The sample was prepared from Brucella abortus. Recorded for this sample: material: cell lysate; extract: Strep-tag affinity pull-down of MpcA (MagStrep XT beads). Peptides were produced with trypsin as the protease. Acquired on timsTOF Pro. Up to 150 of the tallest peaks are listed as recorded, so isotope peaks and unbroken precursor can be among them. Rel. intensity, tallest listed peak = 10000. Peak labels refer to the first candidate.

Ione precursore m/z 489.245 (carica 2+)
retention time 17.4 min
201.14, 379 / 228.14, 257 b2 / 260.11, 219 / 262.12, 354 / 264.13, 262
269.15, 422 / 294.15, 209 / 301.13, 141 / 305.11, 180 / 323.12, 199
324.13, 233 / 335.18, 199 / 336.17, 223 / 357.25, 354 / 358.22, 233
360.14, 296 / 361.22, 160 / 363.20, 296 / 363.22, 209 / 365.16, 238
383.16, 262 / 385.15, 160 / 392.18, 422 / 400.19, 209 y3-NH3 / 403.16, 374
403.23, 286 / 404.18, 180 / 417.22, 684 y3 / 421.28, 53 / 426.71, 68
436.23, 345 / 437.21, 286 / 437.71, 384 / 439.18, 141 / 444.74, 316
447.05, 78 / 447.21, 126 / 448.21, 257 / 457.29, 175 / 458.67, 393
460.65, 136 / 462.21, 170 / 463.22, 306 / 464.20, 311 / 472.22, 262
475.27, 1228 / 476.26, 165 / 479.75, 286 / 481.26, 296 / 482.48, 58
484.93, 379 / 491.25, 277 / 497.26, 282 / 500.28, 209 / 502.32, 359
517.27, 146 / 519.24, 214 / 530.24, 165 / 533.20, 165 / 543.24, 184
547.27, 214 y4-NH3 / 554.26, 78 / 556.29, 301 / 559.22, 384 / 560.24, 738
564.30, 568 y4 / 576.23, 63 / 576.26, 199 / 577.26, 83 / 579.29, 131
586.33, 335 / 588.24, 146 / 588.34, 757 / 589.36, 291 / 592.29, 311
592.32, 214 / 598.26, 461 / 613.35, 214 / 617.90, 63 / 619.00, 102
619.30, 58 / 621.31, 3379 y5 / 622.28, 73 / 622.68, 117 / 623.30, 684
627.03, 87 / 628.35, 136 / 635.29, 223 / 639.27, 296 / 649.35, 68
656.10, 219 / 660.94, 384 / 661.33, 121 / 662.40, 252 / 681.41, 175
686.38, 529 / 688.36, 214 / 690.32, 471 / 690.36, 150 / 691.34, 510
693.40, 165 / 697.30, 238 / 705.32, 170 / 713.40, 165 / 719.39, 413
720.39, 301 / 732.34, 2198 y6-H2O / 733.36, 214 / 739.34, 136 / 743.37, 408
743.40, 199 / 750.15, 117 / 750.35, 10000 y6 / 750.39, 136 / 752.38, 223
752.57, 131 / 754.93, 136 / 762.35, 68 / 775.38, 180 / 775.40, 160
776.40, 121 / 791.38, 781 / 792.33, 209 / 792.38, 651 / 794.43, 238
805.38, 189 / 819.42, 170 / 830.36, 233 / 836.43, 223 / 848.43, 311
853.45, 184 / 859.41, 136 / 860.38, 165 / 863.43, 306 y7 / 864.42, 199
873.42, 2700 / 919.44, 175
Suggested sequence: NIEGFNQR
Estimated confidence: very strong, 98%
Could also be: none
Chemical formula: C41H64N14O14
Monoisotopic mass: 976.4726 Da
Explained intensity: 34%
Cleavages seen: 5 of 7
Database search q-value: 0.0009
Source protein: Hypothetical FtsK, cell division protein (BruAb2_0694, Q577T3)
Position in protein: 553-560
Neutral mass: 976.475 Da
Order not fixed by the main ion series: N6-R8
Probable second peptide in the scan: QEMLNSVR (2+), giving 361.22 y3, 588.34 y5, 719.39 y6, 848.43 y7